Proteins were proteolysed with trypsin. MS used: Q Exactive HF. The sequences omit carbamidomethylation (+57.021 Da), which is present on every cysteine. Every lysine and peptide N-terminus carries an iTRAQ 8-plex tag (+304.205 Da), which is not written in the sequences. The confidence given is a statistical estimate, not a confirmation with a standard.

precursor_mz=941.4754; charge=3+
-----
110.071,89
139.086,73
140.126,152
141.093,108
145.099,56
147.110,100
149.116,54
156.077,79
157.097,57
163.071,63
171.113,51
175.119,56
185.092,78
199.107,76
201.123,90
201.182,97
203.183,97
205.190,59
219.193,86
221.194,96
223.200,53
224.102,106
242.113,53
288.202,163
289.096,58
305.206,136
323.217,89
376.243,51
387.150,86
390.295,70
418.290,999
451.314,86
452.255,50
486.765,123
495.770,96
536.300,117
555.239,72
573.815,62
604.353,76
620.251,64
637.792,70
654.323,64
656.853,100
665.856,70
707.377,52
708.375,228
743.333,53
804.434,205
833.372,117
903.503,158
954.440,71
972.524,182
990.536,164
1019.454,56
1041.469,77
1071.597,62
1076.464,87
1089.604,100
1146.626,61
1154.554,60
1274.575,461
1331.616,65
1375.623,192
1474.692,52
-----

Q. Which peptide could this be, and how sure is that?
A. LPSSDVSVGTTVTPTGWGRPSDSASG (0.99)

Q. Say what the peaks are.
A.
mz,ion
163.071,y2
620.251,y7
833.372,y9
1019.454,y10
1076.464,y11
1274.575,y13
637.792,y13++
1375.623,y14
1474.692,y15
418.290,b1
804.434,b5
903.503,b6
990.536,b7
1089.604,b8
1146.626,b9
972.524,b7-H2O
1071.597,b8-H2O
390.295,a1
157.097,int VG
171.113,int TP-CO
185.092,int PS
199.107,int TP
201.123,int TV
387.150,int PSSD

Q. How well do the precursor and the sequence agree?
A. theoretical_mz=941.4752; error=+0.2 ppm.

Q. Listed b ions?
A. b1, b5, b6, b7, b8 and b9.